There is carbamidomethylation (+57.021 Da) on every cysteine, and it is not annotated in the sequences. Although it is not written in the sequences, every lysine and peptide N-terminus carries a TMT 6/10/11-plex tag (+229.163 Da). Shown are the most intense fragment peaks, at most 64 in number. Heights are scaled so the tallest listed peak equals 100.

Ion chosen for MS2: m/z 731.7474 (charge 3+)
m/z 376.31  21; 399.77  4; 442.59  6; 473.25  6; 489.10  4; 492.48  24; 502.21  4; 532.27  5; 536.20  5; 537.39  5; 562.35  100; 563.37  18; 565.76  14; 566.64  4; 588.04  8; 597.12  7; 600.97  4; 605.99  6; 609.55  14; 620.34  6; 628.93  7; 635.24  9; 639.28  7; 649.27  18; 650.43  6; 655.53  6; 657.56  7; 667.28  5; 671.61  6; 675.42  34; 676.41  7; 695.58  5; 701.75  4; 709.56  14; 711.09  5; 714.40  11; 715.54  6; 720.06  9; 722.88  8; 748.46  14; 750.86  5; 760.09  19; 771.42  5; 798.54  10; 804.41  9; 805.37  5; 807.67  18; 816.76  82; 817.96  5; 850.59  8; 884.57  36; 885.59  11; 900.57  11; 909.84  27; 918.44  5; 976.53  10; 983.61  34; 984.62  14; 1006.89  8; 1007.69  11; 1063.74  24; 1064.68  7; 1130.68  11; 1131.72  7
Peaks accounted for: 562.35 y2; 816.76 b14++; 884.57 b7; 675.42 y3; 983.61 b8; 909.84 b15++; 492.48 b8++; 376.31 y1; 760.09 b13++; 807.67 b14-H2O++; 563.37 y2 13C; 565.76 b9++; 984.62 b8 13C; 609.55 b10++; 1130.68 b9; 900.57 b15-H2O++; 714.40 b5; 885.59 b7 13C; 976.53 y6; 804.41 y4; 1131.72 b9 13C; 676.41 y3 13C; 715.54 b5 13C; 605.99 y8++; 655.53 y9++; 771.42 b6; 750.86 b13-H2O++; 532.27 y7++; 695.58 b12++; 805.37 y4 13C
Shortlist: {"VSQGLGIVFSN(+0.98)GEIWK": "95%"}
Calculated mass: 2192.2247 Da
Mass error: -2.0 ppm
Share of listed intensity explained: 69%
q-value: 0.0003
Neutral mass: 2192.220 Da
Order not shown by the fragments: V1-L5, N11-G12

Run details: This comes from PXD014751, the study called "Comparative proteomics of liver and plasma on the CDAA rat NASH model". Sampled organism(s): Rattus norvegicus. The sample: strain: Han Wistar (RjHan:WI); time: 12 weeks on diet; diet: CDAA and CSAA animals mixed in one TMT plex. The digestion used trypsin. Fragmentation was carried out by CID, with Orbitrap Fusion Lumos as the instrument. Fragment tolerance: 0.5 m/z.